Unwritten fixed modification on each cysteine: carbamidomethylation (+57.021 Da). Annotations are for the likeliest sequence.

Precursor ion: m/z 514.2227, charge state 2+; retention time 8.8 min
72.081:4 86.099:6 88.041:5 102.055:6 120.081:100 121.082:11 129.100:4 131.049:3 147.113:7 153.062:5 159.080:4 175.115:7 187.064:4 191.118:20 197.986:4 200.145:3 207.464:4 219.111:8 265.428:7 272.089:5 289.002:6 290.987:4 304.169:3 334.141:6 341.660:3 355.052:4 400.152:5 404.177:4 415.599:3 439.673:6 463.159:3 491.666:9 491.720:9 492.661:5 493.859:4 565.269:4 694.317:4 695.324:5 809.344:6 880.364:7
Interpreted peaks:
mz,ion
565.269,y4
694.317,y5 +E
809.344,y6 +D
880.364,y7 +A
219.111,b2 +FA
334.141,b3 +D
191.118,a2
102.055,immonium E
120.081,immonium F
121.082,immonium F isotope
First choice: FADENFER (possible, 60%)
Precursor neutral mass: 1026.431 Da

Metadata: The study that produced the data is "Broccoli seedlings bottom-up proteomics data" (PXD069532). Sample from Brassica oleracea var. italica. Protein extraction, Bradford quantification, in-gel/trypsin digestion; peptides separated on Agilent AdvanceBio Peptide Mapping column (water/acetonitrile/formic acid gradient) with Agilent 1290 HPLC coupled to 6550 iFunnel Q-TOF, ESI MS/MS. Recorded for this sample: material: seedlings. The sample was digested using trypsin. The spectra come from 6550 iFunnel Q-TOF LC/MS, and fragmentation was by HCD.